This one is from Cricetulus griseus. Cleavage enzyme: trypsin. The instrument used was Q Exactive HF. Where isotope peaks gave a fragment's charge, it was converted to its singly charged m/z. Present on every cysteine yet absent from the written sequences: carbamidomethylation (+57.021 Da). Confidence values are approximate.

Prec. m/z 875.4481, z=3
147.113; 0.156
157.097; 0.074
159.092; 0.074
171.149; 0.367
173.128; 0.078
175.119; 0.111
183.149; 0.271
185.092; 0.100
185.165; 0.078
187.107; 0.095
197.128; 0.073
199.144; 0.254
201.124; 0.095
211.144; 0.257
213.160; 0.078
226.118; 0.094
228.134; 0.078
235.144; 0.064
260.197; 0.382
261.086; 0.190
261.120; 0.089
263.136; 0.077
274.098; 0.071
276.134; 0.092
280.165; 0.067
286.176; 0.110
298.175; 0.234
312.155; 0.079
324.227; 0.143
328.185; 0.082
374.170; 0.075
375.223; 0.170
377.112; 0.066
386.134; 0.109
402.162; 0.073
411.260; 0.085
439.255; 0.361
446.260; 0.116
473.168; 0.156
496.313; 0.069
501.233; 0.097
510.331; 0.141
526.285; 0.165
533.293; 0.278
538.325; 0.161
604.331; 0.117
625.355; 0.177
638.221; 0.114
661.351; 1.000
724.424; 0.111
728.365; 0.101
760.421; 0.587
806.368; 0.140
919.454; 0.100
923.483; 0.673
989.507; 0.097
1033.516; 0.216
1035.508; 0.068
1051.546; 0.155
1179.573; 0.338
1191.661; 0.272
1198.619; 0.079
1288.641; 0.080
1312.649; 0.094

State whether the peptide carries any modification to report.
Affirmative: oxidation on M11.

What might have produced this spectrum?
VVSPIIDVINM[Oxidation]DNFQYVGASADLK
Confidence in the match: 0.99

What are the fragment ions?
147.113,y1
157.097,int VG
171.149,a2
183.149,int PI-CO
185.092,int SP
185.165,int VI-CO
187.107,int VS
199.144,b2
211.144,int PI
213.160,int VI
228.134,int IN
260.197,y2
276.134,int FQ
280.165,int SPI-H2O
286.176,b3
298.175,int SPI
324.227,int PII
328.185,int IDV
375.223,y3
377.112,int NM[Oxidation]D
411.260,int SPII
439.255,int PIID
446.260,y4
496.313,b5
533.293,y5
538.325,int PIIDV
604.331,y6
661.351,y7
724.424,b7
760.421,y8
923.483,y9
1051.546,y10
1198.619,y11
1312.649,y12